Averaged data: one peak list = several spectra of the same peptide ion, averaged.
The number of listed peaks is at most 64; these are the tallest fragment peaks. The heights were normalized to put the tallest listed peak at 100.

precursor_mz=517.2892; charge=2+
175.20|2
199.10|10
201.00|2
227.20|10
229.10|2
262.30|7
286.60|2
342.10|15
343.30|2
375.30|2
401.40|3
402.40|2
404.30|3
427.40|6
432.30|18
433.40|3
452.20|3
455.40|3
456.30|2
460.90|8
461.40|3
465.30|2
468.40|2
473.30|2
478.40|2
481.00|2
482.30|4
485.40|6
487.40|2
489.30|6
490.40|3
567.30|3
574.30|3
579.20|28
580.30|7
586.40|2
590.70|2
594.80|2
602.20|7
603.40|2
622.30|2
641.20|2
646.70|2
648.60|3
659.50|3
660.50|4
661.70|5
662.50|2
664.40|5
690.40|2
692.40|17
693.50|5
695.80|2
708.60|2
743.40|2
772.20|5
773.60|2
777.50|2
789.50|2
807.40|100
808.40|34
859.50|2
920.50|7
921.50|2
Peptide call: ILDIM(ox)GLSR [near certain]
Modifications: oxidation on M5
Calculated mass: 1032.5638 Da
Organism: Escherichia coli
Order taken from the database: none
Annotated peaks:
| m/z | ion |
|---|---|
| 175.20 | y1 |
| 199.10 | a2 |
| 227.20 | b2 |
| 262.30 | y2 |
| 342.10 | b3 |
| 404.30 | y7++ |
| 432.30 | y4 |
| 433.40 | y4 isotope |
| 455.40 | b4 |
| 460.90 | y8++ |
| 574.30 | a5 |
| 579.20 | y5 |
| 580.30 | y5 isotope |
| 602.20 | b5 |
| 659.50 | b6 |
| 692.40 | y6 |
| 693.50 | y6 isotope |
| 789.50 | y7-H2O |
| 807.40 | y7 |
| 808.40 | y7 isotope |
| 859.50 | b8 |
| 920.50 | y8 |
| 921.50 | y8 isotope |

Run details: Organism of origin: Escherichia coli. Fragmentation: CID. Low-resolution MS/MS; allow 0.5 m/z on fragment masses.